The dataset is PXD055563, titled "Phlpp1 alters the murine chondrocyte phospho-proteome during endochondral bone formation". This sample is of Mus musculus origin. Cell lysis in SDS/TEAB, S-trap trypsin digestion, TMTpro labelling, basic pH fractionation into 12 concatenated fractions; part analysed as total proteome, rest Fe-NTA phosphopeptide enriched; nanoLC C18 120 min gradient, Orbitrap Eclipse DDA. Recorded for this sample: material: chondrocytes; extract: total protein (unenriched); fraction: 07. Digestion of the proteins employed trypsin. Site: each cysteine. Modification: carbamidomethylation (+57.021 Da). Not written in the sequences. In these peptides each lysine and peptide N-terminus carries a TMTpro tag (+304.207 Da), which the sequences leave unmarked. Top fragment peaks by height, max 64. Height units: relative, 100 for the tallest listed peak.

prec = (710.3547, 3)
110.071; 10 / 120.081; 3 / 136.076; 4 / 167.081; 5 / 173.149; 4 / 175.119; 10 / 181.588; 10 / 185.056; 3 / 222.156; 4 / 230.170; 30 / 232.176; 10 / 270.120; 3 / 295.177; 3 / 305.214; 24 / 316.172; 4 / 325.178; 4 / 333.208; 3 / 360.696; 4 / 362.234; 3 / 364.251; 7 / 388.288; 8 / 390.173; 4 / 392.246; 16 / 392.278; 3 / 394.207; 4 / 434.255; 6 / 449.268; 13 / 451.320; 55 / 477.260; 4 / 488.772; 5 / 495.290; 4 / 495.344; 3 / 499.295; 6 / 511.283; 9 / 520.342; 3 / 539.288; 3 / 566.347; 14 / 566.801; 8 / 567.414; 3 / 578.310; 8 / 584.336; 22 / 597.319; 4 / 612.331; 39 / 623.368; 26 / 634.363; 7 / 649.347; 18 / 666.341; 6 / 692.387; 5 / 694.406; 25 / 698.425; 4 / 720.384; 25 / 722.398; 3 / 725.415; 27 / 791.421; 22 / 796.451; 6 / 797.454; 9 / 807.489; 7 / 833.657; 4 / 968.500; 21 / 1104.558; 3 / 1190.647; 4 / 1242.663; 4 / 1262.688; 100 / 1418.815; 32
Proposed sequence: GDTAAALEDDNEGDK
Chance of being right: 0.99
Alternative assignments: none
Modifications: only the fixed ones
Molecular formula: C75[13C]14H143N19[15N]4O36
Intensity explained: 29%
Bonds covered: 9 of 14
Protein's organism: Mus musculus
Neutral mass: 2128.042 Da
Stretches of unproven order: L7-E12
Peak labels: {"451.320": "y1 +K", "566.347": "y2 +D", "623.368": "y3 +G", "362.234": "b1 +G", "477.260": "b2 +D", "578.310": "b3 +T", "649.347": "b4 +A", "720.384": "b5 +A", "791.421": "b6 +A", "449.268": "a2", "692.387": "a5", "305.214": "whole tag"}
Probably mixed in: SGYLAGDK, 2+, precursor 709.91. Ions: b3 612.331, y4 694.406, b4 725.415, b5 796.451, y5 807.489, b7 968.500